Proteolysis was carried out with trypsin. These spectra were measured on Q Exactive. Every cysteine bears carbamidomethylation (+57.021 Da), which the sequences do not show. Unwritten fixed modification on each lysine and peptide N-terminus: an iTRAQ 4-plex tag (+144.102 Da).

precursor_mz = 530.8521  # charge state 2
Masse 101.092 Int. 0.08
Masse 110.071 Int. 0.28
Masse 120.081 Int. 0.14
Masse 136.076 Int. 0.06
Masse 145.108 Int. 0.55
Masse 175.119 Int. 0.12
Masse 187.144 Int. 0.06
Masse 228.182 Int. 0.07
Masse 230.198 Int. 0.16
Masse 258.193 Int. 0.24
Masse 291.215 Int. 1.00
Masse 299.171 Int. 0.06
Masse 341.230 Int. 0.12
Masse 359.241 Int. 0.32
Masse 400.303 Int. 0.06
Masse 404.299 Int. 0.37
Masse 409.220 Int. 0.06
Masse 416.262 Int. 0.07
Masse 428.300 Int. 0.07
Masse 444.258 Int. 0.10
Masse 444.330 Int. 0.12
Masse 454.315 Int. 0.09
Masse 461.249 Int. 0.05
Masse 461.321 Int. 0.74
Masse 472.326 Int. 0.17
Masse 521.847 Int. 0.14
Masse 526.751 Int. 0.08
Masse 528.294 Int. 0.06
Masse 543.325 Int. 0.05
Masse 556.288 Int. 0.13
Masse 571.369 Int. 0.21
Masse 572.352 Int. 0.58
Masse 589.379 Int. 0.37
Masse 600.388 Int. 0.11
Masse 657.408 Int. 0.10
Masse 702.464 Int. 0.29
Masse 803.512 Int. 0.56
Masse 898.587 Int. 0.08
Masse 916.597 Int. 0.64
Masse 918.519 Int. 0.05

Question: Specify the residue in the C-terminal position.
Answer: Lysine, symbol K.

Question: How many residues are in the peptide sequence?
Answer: Number of residues: 7.

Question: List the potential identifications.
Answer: LTIQGLK (confident, 99%)

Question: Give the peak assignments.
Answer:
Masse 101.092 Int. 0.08 unassigned
Masse 110.071 Int. 0.28 unassigned
Masse 120.081 Int. 0.14 unassigned
Masse 136.076 Int. 0.06 unassigned
Masse 145.108 Int. 0.55 tag ion
Masse 175.119 Int. 0.12 unassigned
Masse 187.144 Int. 0.06 unassigned
Masse 228.182 Int. 0.07 unassigned
Masse 230.198 Int. 0.16 a_1
Masse 258.193 Int. 0.24 b_1
Masse 291.215 Int. 1.00 y_1
Masse 299.171 Int. 0.06 int IQG
Masse 341.230 Int. 0.12 b_2-H2O
Masse 359.241 Int. 0.32 b_2
Masse 400.303 Int. 0.06 unassigned
Masse 404.299 Int. 0.37 y_2
Masse 409.220 Int. 0.06 unassigned
Masse 416.262 Int. 0.07 unassigned
Masse 428.300 Int. 0.07 unassigned
Masse 444.258 Int. 0.10 unassigned
Masse 444.330 Int. 0.12 a_3
Masse 454.315 Int. 0.09 b_3-H2O
Masse 461.249 Int. 0.05 unassigned
Masse 461.321 Int. 0.74 y_3
Masse 472.326 Int. 0.17 b_3
Masse 521.847 Int. 0.14 prec-H2O++
Masse 526.751 Int. 0.08 unassigned
Masse 528.294 Int. 0.06 unassigned
Masse 543.325 Int. 0.05 unassigned
Masse 556.288 Int. 0.13 unassigned
Masse 571.369 Int. 0.21 y_4-H2O
Masse 572.352 Int. 0.58 y_4-NH3
Masse 589.379 Int. 0.37 y_4
Masse 600.388 Int. 0.11 b_4
Masse 657.408 Int. 0.10 b_5
Masse 702.464 Int. 0.29 y_5
Masse 803.512 Int. 0.56 y_6
Masse 898.587 Int. 0.08 unassigned
Masse 916.597 Int. 0.64 unassigned
Masse 918.519 Int. 0.05 unassigned

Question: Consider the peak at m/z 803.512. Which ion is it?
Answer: The peak at m/z 803.512 is the ion y_6, which here means the last 6 residues (TIQGLK), charge 1+.

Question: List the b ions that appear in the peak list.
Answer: b1, b2, b3, b4 and b5.

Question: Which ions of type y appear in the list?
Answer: y1, y2, y3, y4, y5 and y6.